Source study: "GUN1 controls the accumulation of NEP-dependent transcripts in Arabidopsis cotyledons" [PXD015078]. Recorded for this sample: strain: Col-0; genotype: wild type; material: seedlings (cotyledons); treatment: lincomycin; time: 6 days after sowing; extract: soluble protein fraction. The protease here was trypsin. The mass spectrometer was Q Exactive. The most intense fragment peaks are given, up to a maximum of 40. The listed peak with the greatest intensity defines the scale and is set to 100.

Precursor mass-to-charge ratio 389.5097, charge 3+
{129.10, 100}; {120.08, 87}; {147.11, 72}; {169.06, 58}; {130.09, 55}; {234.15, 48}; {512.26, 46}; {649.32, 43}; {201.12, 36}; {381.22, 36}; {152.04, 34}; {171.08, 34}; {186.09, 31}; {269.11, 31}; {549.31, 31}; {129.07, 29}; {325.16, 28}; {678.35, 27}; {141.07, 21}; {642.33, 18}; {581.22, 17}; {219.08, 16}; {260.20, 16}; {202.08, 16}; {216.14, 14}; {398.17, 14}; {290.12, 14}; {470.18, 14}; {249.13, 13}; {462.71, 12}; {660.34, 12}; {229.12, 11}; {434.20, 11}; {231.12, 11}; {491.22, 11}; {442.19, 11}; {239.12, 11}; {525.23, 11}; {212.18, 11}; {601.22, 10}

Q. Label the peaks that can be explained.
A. y1 = 147.11 | y2 = 234.15 | y3 = 381.22 | y4 = 512.26 | y5 = 649.32 | y5^2+ = 325.16 | y7^2+ = 434.20 | y8^2+ = 462.71 | y9^2+ = 491.22 | b2 = 186.09 | y1-H2O = 129.10 | y1-NH3 = 130.09 | y2-H2O = 216.14 | b2-NH3 = 169.06 | internal-GGS = 202.08 | internal-SM = 219.08 | internal-MH = 269.11 | Imm-F = 120.08

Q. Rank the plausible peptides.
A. GQGGSMHMFSK
Match confidence: 99%
Could also be: none in contention

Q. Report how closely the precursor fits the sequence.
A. Error in ppm: +5.5 (calculated m/z 389.5076).

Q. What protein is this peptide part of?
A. Pyruvate dehydrogenase E1 component subunit alpha-3, chloroplastic (PDH-E1 ALPHA, O24457), residues 171 to 181; number of other genes with the same peptide: 2.